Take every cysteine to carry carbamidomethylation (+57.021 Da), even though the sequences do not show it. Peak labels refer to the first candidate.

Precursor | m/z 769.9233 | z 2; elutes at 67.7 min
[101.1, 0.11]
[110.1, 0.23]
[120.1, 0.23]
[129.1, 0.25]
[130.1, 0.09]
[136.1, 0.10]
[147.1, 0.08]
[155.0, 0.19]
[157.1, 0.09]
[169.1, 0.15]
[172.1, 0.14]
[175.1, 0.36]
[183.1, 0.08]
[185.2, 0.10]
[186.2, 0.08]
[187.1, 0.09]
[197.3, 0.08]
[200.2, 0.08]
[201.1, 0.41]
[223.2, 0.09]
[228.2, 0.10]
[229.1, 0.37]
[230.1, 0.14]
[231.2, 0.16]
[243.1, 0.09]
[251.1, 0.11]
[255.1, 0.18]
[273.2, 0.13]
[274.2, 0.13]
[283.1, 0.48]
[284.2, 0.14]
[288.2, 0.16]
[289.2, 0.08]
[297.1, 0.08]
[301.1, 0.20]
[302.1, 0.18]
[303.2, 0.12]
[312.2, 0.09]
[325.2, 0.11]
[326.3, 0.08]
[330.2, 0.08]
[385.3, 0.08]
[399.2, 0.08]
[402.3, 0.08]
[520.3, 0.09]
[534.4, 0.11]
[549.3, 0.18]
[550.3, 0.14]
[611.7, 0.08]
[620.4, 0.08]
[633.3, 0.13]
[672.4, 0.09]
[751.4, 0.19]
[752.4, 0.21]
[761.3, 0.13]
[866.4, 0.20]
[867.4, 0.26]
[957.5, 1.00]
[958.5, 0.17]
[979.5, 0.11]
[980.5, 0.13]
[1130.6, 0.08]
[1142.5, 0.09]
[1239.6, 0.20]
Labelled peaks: 175.1 (y1 +R), 288.2 (y2 +I), 520.3 (y4 +TM), 633.3 (y5 +L), 957.5 (y8 +PVQ), 1239.6 (y11 +PGQ), 620.4 (y11++), 229.1 (b2 +DL), 157.1 (y1-H2O), 201.1 (a2), 958.5 (y8 isotope)
Rank 1: DLAPGQPVQLTMIR
Certainty: 99%
Calculated mass: 1537.8286 Da
Precursor error: +2.2 ppm
Explained intensity: 30%
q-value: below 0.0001

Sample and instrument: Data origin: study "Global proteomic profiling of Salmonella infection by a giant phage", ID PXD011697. Sample: Salmonella phage SPN3US. Conditions of this sample: material: cells; medium: M9CA medium with glucose. Enzymatic digestion was performed using trypsin. The measurements were made on Orbitrap Fusion Lumos. The fragment scans are low resolution (about ±0.5 m/z).